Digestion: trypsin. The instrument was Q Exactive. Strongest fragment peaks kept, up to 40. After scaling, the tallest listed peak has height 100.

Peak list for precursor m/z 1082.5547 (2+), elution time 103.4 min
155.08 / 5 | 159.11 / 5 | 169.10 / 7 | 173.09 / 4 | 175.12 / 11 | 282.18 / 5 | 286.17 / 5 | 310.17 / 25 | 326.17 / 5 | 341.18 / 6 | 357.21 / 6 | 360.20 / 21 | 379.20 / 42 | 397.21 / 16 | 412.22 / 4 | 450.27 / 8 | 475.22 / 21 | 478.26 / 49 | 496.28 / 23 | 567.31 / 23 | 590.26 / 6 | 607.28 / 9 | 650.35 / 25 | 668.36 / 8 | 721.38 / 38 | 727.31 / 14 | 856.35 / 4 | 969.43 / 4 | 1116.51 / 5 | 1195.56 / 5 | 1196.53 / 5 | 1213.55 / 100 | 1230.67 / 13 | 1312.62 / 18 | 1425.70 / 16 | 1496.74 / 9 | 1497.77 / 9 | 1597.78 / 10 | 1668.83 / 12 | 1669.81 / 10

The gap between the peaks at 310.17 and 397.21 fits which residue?
The residue matching the gap of 87.04 is serine (S), residue mass 87.03.

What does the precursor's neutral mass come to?
2163.095 Da, calculated as (m/z − 1.00728) × 2.

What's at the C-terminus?
R = arginine.

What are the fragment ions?
155.08 -> internal AT-18, 173.09 -> internal AT, 175.12 -> y1, 282.18 -> a3, 286.17 -> internal VVS, 310.17 -> b3, 357.21 -> internal VSVA, 360.20 -> y3, 379.20 -> b4-18, 397.21 -> b4, 475.22 -> y4, 478.26 -> b5-18, 496.28 -> b5, 567.31 -> b6, 590.26 -> y5, 607.28 -> y10(2+), 650.35 -> b7-18, 668.36 -> b7, 721.38 -> b8-18, 727.31 -> y6, 856.35 -> y7, 969.43 -> y8, 1116.51 -> y9, 1195.56 -> y10-18, 1196.53 -> y10-17, 1213.55 -> y10, 1312.62 -> y11, 1425.70 -> y12, 1496.74 -> y13, 1597.78 -> y14, 1668.83 -> y15

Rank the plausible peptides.
- (pyro)-QVVSVATALVPFLEHDDANR	99%